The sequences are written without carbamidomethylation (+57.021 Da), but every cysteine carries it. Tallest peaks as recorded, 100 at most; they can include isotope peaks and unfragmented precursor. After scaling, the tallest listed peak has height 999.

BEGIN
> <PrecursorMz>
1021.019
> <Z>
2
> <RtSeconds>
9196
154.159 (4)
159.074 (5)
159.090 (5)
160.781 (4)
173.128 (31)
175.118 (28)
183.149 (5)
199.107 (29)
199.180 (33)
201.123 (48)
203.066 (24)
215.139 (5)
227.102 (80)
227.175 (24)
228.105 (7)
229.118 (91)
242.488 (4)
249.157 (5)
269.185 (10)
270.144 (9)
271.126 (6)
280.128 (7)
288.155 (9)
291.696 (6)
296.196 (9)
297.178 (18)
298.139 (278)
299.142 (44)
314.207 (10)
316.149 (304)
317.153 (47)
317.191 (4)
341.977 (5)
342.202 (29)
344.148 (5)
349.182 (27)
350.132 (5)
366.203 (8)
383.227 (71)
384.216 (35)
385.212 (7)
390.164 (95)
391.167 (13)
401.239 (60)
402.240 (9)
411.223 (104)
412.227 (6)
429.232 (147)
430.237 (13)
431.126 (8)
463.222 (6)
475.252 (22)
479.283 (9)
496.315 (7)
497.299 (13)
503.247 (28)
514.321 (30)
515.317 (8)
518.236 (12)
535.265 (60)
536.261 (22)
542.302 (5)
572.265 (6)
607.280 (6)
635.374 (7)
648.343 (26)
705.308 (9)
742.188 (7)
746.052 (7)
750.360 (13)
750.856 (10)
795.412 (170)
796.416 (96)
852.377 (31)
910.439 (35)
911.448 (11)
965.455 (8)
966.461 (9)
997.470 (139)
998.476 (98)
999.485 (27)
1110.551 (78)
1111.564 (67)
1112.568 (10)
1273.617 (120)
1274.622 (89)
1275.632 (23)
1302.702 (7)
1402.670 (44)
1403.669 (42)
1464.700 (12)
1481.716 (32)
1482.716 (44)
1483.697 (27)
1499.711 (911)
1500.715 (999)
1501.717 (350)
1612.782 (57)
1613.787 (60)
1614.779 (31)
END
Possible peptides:
* IDSLLPEYISDFIWSSR (confidence 0.99)
Theoretical neutral mass: 2040.0204 Da; Share of listed intensity explained: 89%; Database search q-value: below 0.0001; Protein's organism: Mytilus edulis; Residues whose order the peaks leave open: I1-D2
Peaks accounted for:
imm. W 159.090
y1 175.118
int. PE-CO 199.107
int. LL-CO 199.180
a2 201.123
int. DS 203.066
int. PE 227.102
int. LL 227.175
int. PE iso1 228.105
b2 229.118
a3 288.155
int. SLL-H2O 296.196
b3-H2O 298.139
b3-H2O iso1 299.142
int. SLL 314.207
b3 316.149
b3 iso1 317.153
y3 349.182
int. SDF 350.132
int. PEY 390.164
int. PEY iso1 391.167
a4 401.239
a4 iso1 402.240
b4-H2O 411.223
b4-H2O iso1 412.227
b4 429.232
b4 iso1 430.237
int. LPEY 503.247
y4-NH3 518.236
y4 535.265
y5 648.343
int. PEYISD 705.308
y12++ 750.360
y12++ iso1 750.856
y6 795.412
y6 iso1 796.416
y7 910.439
y7 iso1 911.448
y8 997.470
y8 iso1 998.476
y8 iso2 999.485
y9 1110.551
y9 iso1 1111.564
y9 iso2 1112.568
y10 1273.617
y10 iso1 1274.622
y10 iso2 1275.632
y11 1402.670
y11 iso1 1403.669
y12 1499.711
y12 iso1 1500.715
y12 iso2 1501.717
y13 1612.782
y13 iso1 1613.787
y13 iso2 1614.779

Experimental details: The analysed material came from Mytilus edulis. The enzyme used for digestion was trypsin. The experiment used Q Exactive as its mass spectrometer.